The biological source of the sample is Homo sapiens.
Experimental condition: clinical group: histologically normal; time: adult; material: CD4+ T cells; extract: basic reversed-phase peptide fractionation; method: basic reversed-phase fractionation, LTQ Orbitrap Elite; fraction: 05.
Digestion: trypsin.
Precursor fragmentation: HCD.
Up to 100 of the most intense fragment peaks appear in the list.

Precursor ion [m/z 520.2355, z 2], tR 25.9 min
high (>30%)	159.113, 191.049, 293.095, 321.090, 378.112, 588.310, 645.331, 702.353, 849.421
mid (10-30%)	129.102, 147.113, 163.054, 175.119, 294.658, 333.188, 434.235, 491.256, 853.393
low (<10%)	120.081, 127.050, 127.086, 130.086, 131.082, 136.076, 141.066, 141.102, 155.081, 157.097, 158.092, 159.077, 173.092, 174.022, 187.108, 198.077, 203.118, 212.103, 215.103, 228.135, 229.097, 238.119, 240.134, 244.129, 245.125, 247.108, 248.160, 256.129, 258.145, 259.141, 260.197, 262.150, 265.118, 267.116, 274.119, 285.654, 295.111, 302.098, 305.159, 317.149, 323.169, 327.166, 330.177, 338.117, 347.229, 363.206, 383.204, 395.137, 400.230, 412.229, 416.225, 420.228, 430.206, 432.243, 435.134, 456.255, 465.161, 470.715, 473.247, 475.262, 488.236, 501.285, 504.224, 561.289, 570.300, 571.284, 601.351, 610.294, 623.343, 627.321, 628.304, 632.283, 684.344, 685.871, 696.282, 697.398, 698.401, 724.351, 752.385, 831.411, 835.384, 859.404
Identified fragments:
m/z 120.08: imm. F
m/z 127.09: internal GP-CO
m/z 131.08: internal GT-CO
m/z 141.07: internal GT-H2O
m/z 155.08: internal GP
m/z 158.09: y1-NH3+
m/z 159.08: internal GT
m/z 163.05: a1+
m/z 173.09: internal TA
m/z 175.12: y1+
m/z 191.05: b1+
m/z 212.10: internal GGP
m/z 238.12: internal PGT-H2O
m/z 245.13: y2-NH3+
m/z 256.13: internal PGT
m/z 262.15: y2+
m/z 274.12: b2-CH4SO+
m/z 285.65: y6-H2O++
m/z 294.66: y6++
m/z 323.17: y7++
m/z 327.17: internal PGTA
m/z 333.19: y3+
m/z 338.12: b2+
m/z 395.14: b3+
m/z 416.23: y4-H2O+
m/z 434.24: y4+
m/z 473.25: y5-H2O+
m/z 488.24: prec-CH4SO++
m/z 491.26: y5+
m/z 570.30: y6-H2O+
m/z 571.28: y6-NH3+
m/z 588.31: y6+
m/z 627.32: y7-H2O+
m/z 628.30: y7-NH3+
m/z 645.33: y7+
m/z 684.34: y8-H2O+
m/z 702.35: y8+
m/z 831.41: y9-H2O+
m/z 849.42: y9+
Putative IDs:
1. [+43.0058]-M[+15.9949]FGGPGTASR: 0.99
Mods: carbamylation on the N-terminus and oxidation on M1
Monoisotopic mass: 1038.4553 Da
Intensity explained: 56%
Cleavages seen: 9 of 9
Protein match: Vimentin (VIM, P08670)
Protein positions: 14-23
Measured neutral mass: 1038.456 Da
Order not shown by the fragments: none